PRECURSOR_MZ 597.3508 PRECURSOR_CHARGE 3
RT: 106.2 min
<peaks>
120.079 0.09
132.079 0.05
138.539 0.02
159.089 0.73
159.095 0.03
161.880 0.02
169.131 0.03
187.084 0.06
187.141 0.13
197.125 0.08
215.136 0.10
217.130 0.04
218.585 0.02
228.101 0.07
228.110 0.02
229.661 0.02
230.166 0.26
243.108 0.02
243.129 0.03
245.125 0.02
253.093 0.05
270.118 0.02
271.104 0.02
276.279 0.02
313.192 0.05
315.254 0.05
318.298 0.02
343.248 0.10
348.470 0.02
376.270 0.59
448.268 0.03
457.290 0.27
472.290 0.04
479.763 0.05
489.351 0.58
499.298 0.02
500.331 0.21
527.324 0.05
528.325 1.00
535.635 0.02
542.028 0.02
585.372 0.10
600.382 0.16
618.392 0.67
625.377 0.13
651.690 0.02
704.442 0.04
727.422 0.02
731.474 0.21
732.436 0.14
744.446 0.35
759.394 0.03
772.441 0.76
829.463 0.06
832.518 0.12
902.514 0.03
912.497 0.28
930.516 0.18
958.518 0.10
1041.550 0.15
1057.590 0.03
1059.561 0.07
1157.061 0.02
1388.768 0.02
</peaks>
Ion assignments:
  376.270 y1
  489.351 y2
  618.392 y3
  731.474 y4
  832.518 y5
  343.248 b1
  457.290 b2
  528.325 b3
  625.377 b4
  772.441 b5
  958.518 b6
  1059.561 b7
  600.382 y3-H2O
  1041.550 b7-H2O
  315.254 a1
  500.331 a3
  744.446 a5
  187.141 int TI-CO
  197.125 int TI-H2O
  215.136 int TI
  217.130 int PF-CO
  243.129 int IE
  245.125 int PF
  120.079 F immonium
  159.089 W immonium
  230.166 intact tag
Proposed peptide: (+229.16)-LNAPFWTIELK(+229.16) (firm)
Molecular formula: C81[13C]8H138N16[15N]2O20; Backbone bonds with an ion: 10 of 10; Taxon: Mus musculus; Measured neutral mass: 1789.031 Da; Order not shown by the fragments: none

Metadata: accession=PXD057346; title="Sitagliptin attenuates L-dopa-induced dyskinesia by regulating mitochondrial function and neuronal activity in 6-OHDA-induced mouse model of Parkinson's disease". Species of origin: Mus musculus. The protease used was trypsin. Acquired on Orbitrap Exploris 240 with HCD.